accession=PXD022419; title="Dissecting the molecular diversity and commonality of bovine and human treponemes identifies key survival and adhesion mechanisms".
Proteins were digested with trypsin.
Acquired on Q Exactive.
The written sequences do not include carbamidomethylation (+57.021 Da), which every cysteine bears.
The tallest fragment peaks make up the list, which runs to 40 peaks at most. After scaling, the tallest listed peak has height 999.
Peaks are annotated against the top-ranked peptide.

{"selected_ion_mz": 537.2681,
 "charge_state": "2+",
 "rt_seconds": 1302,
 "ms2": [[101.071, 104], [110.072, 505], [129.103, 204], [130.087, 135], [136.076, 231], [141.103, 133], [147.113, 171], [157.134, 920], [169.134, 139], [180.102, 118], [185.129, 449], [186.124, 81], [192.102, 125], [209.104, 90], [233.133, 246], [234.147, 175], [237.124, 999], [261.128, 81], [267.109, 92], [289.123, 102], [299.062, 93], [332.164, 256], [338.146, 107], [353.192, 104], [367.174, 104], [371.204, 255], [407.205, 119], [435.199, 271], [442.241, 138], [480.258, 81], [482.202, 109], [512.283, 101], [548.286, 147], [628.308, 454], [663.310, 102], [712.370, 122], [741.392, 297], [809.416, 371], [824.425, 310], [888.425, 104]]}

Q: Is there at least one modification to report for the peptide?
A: No modifications to list.

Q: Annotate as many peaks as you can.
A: y(1) +K (147.113), y(4) +HID (512.283), y(6) +AE (712.370), y(7) +P (809.416), y(1)-H2O (129.103), y(1)-NH3 (130.087), a(2) (237.124), internal AEH (338.146), internal PAEH (435.199), internal PAEHI (548.286), internal PAEHID (663.310), H immonium (110.072), Y immonium (136.076)

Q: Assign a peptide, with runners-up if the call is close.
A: TYPAEHIDK, 99%

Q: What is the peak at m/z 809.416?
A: m/z 809.416 is due to y(7), that is, the last 7 residues (PAEHIDK), charge 1+.

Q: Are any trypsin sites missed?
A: No missed sites.